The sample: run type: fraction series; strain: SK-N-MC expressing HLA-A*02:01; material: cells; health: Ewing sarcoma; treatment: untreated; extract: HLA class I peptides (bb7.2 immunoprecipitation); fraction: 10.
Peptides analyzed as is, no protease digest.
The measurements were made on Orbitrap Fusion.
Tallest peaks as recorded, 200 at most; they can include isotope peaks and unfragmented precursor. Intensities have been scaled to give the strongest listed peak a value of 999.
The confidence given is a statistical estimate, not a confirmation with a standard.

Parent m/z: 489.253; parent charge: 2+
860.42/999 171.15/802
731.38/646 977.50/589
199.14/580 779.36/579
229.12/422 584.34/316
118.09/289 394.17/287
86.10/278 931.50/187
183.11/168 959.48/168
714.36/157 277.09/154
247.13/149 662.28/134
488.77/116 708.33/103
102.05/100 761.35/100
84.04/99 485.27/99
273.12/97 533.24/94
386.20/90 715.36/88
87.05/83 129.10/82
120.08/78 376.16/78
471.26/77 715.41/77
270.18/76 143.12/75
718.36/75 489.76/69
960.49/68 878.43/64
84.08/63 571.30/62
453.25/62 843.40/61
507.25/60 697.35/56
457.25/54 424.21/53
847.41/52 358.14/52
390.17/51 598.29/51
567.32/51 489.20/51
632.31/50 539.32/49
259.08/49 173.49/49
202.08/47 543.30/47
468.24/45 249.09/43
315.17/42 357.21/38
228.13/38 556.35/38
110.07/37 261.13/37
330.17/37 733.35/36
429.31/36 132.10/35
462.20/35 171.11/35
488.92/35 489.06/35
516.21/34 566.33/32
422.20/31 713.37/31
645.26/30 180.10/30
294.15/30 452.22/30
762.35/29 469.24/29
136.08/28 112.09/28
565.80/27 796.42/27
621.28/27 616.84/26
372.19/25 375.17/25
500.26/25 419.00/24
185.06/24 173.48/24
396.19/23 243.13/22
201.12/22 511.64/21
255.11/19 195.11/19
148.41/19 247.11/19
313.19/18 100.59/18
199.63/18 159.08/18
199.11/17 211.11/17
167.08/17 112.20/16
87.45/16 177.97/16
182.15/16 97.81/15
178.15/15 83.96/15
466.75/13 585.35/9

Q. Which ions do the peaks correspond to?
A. y1 +V = 118.09, y2 +E = 247.13, y3 +M(ox) = 394.17, y4 +I = 507.25, y6 +SN = 708.33, y7 +A = 779.36, y8 +V = 878.43, b2 +VV = 199.14, b3 +A = 270.18, b4 +S = 357.21, b5 +N = 471.26, b6 +I = 584.34, b7 +M(ox) = 731.38, b8 +E = 860.42, y2-H2O = 229.12, y3-CH4SO = 330.17, y3-H2O = 376.16, y7-CH4SO = 715.36, y7-H2O = 761.35, b5-H2O = 453.25, b6-H2O = 566.33, b6-NH3 = 567.32, b7-H2O = 713.37, b7-NH3 = 714.36, b8-CH4SO = 796.42, b8-NH3 = 843.40, a2 = 171.15, a6 = 556.35, prec = 977.50, int. VA-CO = 143.12, int. AS = 159.08, int. VA = 171.11, int. SN = 202.08, int. NI = 228.13, int. M(ox)E-CO = 249.09, int. ASN-H2O = 255.11, int. M(ox)E-H2O = 259.08, int. IM(ox) = 261.13, int. ASN = 273.12, int. M(ox)E = 277.09, int. SNI = 315.17, int. VASN = 372.19, int. NIM(ox) = 375.17, int. ASNI = 386.20, int. IM(ox)E = 390.17, int. SNIM(ox) = 462.20, immonium E-H2O = 84.04, immonium L/I = 86.10, immonium N = 87.05, immonium E = 102.05, b6 isotope = 585.35, y7-H2O isotope = 762.35

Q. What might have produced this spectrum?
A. VVASNIM(ox)EV
Probability: 0.99
Probably mixed in: RASGQAFEL, charge 2, m/z 489.75; its peaks: y1 = 132.10, b5 = 500.26, b6 = 571.30, b7 = 718.36, b8 = 847.41